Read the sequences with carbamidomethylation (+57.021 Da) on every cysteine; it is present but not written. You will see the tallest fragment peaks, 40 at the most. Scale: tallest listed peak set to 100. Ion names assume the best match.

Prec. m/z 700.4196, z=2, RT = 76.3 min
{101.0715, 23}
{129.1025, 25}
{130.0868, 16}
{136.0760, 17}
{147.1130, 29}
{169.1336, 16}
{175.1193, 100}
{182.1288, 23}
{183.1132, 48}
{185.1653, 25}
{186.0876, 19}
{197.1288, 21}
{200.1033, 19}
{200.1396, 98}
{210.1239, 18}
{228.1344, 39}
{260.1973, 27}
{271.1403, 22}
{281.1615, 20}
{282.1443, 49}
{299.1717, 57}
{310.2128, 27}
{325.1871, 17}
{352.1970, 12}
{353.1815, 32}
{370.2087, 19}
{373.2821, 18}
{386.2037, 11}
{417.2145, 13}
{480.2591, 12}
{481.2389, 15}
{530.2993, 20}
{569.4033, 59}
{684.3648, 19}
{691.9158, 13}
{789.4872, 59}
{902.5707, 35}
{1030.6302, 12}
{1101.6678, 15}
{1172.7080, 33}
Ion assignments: 147.1130 y1 +K | 260.1973 y2 +I | 373.2821 y3 +I | 569.4033 y5 +PV | 789.4872 y7 +GY | 902.5707 y8 +I | 1030.6302 y9 +Q | 1101.6678 y10 +A | 1172.7080 y11 +A | 228.1344 b2 +QV | 299.1717 b3 +A | 370.2087 b4 +A | 129.1025 y1-H2O | 130.0868 y1-NH3 | 210.1239 b2-H2O | 281.1615 b3-H2O | 282.1443 b3-NH3 | 352.1970 b4-H2O | 353.1815 b4-NH3 | 480.2591 b5-H2O | 481.2389 b5-NH3 | 101.0715 a1 | 200.1396 a2 | 169.1336 internal PV-CO | 197.1288 internal PV | 200.1033 internal AQ | 271.1403 internal AAQ | 310.2128 internal PVI | 417.2145 internal GYPV | 136.0760 imm. Y
Likeliest peptide: QVAAQIGYPVIIK - high, 99%
Theoretical neutral mass: 1398.8235 Da; Precursor mass error: +0.8 ppm; Backbone bonds with an ion: 9 of 12; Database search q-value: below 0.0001; Protein match: Biotin carboxylase (Pden_1271, A1B1I2); Measured neutral mass: 1398.825 Da; Order not shown by the fragments: Q1-V2, G7-Y8, P9-V10

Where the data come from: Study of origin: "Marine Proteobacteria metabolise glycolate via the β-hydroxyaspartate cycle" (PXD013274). Species sampled: Paracoccus denitrificans PD1222. Experimental condition: strain: PD1222; material: cells; time: mid-exponential phase; extract: SDS lysate, tryptic peptides (SP3). Enzyme: trypsin. Source instrument: Q Exactive.